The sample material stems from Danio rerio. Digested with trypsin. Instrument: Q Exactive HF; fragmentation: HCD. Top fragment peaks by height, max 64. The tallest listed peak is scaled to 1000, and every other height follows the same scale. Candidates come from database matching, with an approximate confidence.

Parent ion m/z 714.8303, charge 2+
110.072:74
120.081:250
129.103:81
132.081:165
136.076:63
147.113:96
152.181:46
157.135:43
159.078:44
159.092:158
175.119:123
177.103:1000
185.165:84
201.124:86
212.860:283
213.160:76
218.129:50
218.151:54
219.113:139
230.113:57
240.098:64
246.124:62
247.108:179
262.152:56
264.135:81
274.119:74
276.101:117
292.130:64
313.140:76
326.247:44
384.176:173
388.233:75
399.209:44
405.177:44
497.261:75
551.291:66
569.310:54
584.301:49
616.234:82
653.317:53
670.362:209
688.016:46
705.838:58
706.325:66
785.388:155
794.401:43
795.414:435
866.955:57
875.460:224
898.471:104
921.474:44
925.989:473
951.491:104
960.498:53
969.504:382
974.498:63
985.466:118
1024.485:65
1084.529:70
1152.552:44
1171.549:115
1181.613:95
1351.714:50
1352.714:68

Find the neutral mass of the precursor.
(m/z − 1.00728) × 2 = 1427.646 Da.

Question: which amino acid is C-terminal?
Arginine [R].

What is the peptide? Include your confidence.
- QEFNDPFYGGVR: 99%

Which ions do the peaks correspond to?
120.081 [imm F], 136.076 [imm Y], 175.119 [y_1], 230.113 [a_2], 240.098 [b_2-H2O], 388.233 [y_4], 405.177 [b_3], 551.291 [y_5], 616.234 [b_5-H2O], 705.838 [parent-H2O^2], 706.325 [parent-NH3^2], 795.414 [y_7], 1024.485 [y_9], 1171.549 [y_10]

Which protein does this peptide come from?
Claudin (cldn15la, B8JLG4), residues 144 to 155.

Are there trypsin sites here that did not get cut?
None.

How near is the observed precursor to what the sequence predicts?
m/z (calc) = 714.8308; error = -0.7 ppm.

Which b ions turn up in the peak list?
b3.